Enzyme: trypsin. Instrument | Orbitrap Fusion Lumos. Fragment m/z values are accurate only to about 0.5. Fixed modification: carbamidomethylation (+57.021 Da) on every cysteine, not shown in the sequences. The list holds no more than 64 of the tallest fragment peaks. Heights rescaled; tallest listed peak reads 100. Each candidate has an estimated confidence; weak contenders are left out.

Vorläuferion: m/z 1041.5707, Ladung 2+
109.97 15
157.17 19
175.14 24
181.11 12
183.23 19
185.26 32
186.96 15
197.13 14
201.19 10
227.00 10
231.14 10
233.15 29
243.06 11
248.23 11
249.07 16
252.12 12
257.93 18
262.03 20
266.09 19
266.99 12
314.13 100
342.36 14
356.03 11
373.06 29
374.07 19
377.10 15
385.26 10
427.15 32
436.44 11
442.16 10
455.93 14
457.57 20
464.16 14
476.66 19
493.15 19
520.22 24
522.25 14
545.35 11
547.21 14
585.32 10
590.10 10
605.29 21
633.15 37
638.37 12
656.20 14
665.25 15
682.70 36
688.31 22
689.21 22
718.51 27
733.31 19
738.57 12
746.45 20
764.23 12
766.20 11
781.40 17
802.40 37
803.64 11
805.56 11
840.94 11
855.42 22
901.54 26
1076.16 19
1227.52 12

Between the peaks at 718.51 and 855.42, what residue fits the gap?
Spacing 136.91 -> histidine (H), residue mass 137.06.

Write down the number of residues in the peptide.
Residue count: 18.

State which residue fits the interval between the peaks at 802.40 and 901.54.
They sit 99.14 apart, and that matches valine (V) (residue mass 99.07).

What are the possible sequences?
  ALEIYQHQVVVANILESR (0.99)

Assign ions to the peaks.
- imm H, 109.97
- a2, 157.17
- y1, 175.14
- b2, 185.26
- y2, 262.03
- b3, 314.13
- b4, 427.15
- y12^2, 682.70
- b6, 718.51
- y7, 802.40
- b7, 855.42
- y8, 901.54

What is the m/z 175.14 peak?
m/z 175.14 is due to y1, that is, the last residue (R), charge 1+.